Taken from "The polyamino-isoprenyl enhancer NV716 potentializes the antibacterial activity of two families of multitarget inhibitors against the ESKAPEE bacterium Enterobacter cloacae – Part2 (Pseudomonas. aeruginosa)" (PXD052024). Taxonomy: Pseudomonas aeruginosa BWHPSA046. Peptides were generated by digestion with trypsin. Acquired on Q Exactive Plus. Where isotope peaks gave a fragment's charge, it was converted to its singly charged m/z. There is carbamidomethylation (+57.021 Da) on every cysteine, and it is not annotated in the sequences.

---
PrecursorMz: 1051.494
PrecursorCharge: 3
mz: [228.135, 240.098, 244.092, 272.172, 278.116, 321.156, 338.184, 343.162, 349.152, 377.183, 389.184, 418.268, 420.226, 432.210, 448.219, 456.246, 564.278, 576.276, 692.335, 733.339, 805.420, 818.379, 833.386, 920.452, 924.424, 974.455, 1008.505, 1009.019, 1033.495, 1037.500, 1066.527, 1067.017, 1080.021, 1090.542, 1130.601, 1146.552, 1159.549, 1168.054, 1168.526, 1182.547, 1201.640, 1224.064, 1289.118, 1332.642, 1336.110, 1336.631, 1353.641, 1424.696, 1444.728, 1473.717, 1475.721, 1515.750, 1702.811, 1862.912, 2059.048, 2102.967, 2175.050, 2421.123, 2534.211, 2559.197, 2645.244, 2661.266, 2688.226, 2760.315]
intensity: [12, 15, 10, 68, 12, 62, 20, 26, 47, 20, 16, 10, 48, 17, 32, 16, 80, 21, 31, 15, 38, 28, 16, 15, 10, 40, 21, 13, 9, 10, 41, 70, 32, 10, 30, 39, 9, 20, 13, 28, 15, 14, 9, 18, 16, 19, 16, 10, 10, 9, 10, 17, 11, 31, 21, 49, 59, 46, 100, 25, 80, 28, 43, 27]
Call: AGGYVQLECPPHVVEYK[Carbamyl]DFDIQPEYR (prob. 0.35); or anything else (prob. 0.65)
Neutral mass: 3151.460 Da
Peak identities:
338.184  y2
564.278  y4
692.335  y5
805.420  y6
920.452  y7
1182.547  y9
1353.641  y10
2175.050  y17
1168.054  y18++
1289.118  y20++
349.152  b4
448.219  b5
576.276  b6
321.156  y2-NH3
1336.631  y10-NH3
1159.549  y18-NH3++
1224.064  y19-NH3++
2559.197  y20-H2O
2688.226  y21-NH3
420.226  a5
278.116  int GGY
377.183  int GGYV